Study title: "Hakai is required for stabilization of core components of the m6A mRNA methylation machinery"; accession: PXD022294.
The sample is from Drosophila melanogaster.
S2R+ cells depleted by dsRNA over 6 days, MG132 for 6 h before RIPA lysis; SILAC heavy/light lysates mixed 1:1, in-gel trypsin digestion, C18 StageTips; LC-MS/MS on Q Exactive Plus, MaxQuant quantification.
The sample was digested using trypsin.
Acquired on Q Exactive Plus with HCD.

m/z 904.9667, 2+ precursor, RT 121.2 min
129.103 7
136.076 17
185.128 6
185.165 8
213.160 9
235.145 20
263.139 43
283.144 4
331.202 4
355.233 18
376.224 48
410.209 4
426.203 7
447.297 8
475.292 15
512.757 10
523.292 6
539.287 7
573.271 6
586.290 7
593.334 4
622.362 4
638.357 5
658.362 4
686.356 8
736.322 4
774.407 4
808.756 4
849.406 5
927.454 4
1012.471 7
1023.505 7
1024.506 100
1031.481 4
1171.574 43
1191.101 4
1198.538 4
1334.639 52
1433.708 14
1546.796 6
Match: YVLVYFPANNSADGLR[+10.0083]
Confidence: 99%
Next best: n/a
Molecular formula: C77[13C]6H123N17[15N]4O24
Theoretical neutral mass: 1807.9133 Da
Mass error: +3.1 ppm
Matched intensity: 82%
Cleavages seen: 8 of 15
Fragment ions: 136.076 = Y immonium, 185.128 = y1, 185.165 = internal-VL-CO, 213.160 = internal-VL, 235.145 = a2, 263.139 = b2, 355.233 = y3, 376.224 = b3, 410.209 = internal-VYF, 447.297 = a4, 475.292 = b4, 512.757 = y10++, 523.292 = y5-H2O, 586.290 = y11++, 638.357 = b5, 927.454 = y9, 1024.506 = y10, 1171.574 = y11, 1334.639 = y12, 1433.708 = y13, 1546.796 = y14